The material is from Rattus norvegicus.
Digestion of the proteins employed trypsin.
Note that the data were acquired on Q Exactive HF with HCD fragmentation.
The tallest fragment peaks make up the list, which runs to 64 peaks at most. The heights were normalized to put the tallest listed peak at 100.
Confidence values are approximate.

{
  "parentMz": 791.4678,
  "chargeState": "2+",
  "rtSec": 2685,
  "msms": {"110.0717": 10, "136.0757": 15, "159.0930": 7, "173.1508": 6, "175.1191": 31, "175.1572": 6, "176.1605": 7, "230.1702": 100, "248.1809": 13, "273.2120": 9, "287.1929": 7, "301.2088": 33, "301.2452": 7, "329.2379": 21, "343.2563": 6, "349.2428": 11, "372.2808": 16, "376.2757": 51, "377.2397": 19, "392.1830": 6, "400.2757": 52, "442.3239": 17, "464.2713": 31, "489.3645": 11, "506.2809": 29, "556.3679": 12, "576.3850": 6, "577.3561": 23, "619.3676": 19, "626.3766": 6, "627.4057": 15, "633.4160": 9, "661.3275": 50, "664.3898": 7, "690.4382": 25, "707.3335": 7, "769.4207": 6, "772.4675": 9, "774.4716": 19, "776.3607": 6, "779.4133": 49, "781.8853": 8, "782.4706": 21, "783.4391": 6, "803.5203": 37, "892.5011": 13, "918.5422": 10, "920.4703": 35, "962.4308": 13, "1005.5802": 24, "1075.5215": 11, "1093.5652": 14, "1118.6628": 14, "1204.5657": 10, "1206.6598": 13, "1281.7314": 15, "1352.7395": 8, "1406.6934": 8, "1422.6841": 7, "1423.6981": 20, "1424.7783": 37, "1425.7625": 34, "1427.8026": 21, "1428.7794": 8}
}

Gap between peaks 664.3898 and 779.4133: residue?
The residue matching the gap of 115.0235 is aspartate (D), residue mass 115.0269.

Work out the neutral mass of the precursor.
1580.921 Da, obtained as 2 × (m/z − 1.00728).

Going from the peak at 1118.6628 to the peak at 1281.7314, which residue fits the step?
Observed difference: 163.0686. Matching residue: tyrosine (Y). Residue mass: 163.0633.

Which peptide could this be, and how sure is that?
[TMT6plex]-AYLSDLGGSIK[TMT6plex]
Estimated confidence: secure

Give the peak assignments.
* 230.1702 = whole tag
* 376.2757 = y1
* 779.4133 = b5
* 803.5203 = y6
* 301.2088 = b1
* 464.2713 = b2
* 690.4382 = y5
* 1005.5802 = y8
* 577.3561 = b3
* 782.4706 = p-H2O^2
* 136.0757 = Y immonium
* 1281.7314 = y10
* 1118.6628 = y9
* 1093.5652 = b9
* 892.5011 = b6
* 1206.6598 = b10
* 489.3645 = y2
* 918.5422 = y7
* 633.4160 = y4
* 273.2120 = a1
* 664.3898 = b4
* 576.3850 = y3

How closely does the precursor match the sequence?
The calculated m/z comes out at 791.4663, for an error of +2.0 ppm.

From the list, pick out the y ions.
y1, y2, y3, y4, y5, y6, y7, y8, y9 and y10.

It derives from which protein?
Aldehyde dehydrogenase 1A1 (Aldh1a1, P51647), residues 118 to 128.